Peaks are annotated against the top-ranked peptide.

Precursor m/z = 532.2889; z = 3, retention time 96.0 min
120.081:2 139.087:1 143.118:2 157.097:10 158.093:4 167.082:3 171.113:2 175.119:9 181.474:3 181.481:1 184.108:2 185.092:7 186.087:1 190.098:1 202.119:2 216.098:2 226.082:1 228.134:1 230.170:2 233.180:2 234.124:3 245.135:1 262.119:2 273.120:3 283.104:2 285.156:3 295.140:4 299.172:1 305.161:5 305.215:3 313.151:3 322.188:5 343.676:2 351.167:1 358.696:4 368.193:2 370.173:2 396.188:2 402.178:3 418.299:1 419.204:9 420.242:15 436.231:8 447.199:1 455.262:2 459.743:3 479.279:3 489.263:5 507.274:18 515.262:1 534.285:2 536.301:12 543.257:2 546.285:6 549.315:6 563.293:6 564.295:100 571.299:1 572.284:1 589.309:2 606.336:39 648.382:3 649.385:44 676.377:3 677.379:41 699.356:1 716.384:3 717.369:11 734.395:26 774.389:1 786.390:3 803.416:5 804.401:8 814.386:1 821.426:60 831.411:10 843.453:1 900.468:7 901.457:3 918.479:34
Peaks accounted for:
Imm-F 120.081
internal GL-CO 143.118
internal PS-CO 157.097
y1-NH3 158.093
internal PS-H2O 167.082
internal GL 171.113
y1 175.119
internal PS 185.092
internal QG 186.087
internal SQ 216.098
internal LN 228.134
internal NF-CO 234.124
internal NF 262.119
internal SQG 273.120
internal GLN 285.156
internal PSQ-H2O 295.140
internal QGL 299.172
y2-NH3 305.161
cleaved tag 305.215
internal PSQ 313.151
y2 322.188
internal PSQG 370.173
y3-NH3 419.204
b1 420.242
y3 436.231
y8(2+) 459.743
a2 479.279
b2-H2O 489.263
b2 507.274
a3 536.301
b3-H2O 546.285
y4 549.315
b3 564.295
y5-NH3 589.309
y5 606.336
a4 649.385
b4 677.379
y6-NH3 717.369
y6 734.395
y7-H2O 803.416
y7-NH3 804.401
y7 821.426
b6-H2O 843.453
y8-H2O 900.468
y8-NH3 901.457
y8 918.479
Putative peptide: [TMTpro]-DSGLPSQGLNFR
Reliability: 99%
Not ruled out: none
Modifications: a TMTpro tag on the N-terminus; Molecular formula: C63[13C]7H112N18[15N]2O22; Precursor error: +0.8 ppm; Bonds covered: 11 of 11; Species: Mus musculus; Precursor neutral mass: 1593.845 Da

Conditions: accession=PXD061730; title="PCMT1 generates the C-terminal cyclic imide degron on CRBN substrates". Species listed for the study: Homo sapiens and Mus musculus. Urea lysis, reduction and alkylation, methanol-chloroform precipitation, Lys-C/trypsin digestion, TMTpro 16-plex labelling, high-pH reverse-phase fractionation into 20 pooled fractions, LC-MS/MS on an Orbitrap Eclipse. The enzyme used for digestion was trypsin. How were the spectra acquired? On Orbitrap Eclipse, using HCD.